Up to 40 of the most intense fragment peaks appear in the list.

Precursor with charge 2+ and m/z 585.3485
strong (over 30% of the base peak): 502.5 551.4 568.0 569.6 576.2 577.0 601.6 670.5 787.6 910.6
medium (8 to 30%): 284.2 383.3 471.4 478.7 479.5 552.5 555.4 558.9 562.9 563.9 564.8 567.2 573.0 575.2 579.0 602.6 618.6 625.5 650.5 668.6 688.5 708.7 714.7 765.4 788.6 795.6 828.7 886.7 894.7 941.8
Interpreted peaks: 502.5 (y(4)), 601.6 (y(5) +V), 714.7 (y(6) +L), 828.7 (y(7) +N), 941.8 (y(8) +L), 569.6 (b(5)), 668.6 (b(6) +V), 551.4 (b(5)-H2O), 650.5 (b(6)-H2O), 576.2 (precursor-H2O^2), 602.6 (y(5) iso1)
Leading candidate: EVLNLVNLQK (high)
Formula: C52H92N14O16; Precursor neutral mass: 1168.682 Da; Order not shown by the fragments: E1-V2, N7-K10

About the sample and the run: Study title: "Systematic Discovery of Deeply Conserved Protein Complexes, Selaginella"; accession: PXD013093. This sample is of Selaginella moellendorffii origin. The sample was digested using trypsin. Data acquired on Orbitrap Fusion Lumos. Expect fragment mass errors of up to 0.5 m/z.